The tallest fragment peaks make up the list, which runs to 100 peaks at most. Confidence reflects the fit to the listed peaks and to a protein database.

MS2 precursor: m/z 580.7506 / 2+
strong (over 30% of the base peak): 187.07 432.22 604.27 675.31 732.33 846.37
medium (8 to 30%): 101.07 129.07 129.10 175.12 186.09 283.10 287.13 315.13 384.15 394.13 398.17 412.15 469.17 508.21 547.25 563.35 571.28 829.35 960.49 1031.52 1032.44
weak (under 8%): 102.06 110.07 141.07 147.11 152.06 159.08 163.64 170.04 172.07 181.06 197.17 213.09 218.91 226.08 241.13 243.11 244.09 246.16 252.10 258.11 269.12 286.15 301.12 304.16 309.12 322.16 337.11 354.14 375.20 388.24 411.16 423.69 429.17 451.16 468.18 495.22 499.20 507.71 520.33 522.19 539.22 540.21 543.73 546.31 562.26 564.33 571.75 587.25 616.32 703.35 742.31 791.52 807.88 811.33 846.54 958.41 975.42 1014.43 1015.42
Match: GAGENGAGDGAER
Probability correct: 99%
Share of listed intensity explained: 74%; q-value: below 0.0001; Source protein: AsmA-like C-terminal domain-containing protein (Amuc_1323, B2UKM4); Protein positions: 465-477; Precursor neutral mass: 1159.487 Da; Order taken from the database: G1-A2
Fragment ions:
- 175.12: y1+
- 304.16: y2+
- 375.20: y3+
- 432.22: y4+
- 547.25: y5+
- 604.27: y6+
- 675.31: y7+
- 732.33: y8+
- 846.37: y9+
- 423.69: y9++
- 975.42: y10+
- 1032.44: y11+
- 129.07: b2+
- 186.09: b3+
- 315.13: b4+
- 429.17: b5+
- 286.15: y2-H2O+
- 287.13: y2-NH3+
- 587.25: y6-NH3+
- 829.35: y9-NH3+
- 1014.43: y11-H2O+
- 507.71: y11-H2O++
- 508.21: y11-NH3++
- 543.73: y12-NH3++
- 411.16: b5-H2O+
- 412.15: b5-NH3+
- 469.17: b6-NH3+
- 539.22: b7-H2O+
- 540.21: b7-NH3+
- 101.07: a2+
- 571.75: precursor-H2O++
- 159.08: internal-GE-CO
- 172.07: internal-NG
- 187.07: internal-GE
- 226.08: internal-EN-H2O
- 243.11: internal-NGA
- 244.09: internal-EN
- 258.11: internal-AGE
- 283.10: internal-GEN-H2O
- 301.12: internal-GEN
- 102.06: immonium E

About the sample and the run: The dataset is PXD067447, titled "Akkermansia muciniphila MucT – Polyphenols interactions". The biological material was derived from Akkermansia muciniphila ATCC BAA-835. Proteins were cut into peptides with trypsin. Mass spectrometer Orbitrap Exploris 480, fragmentation HCD.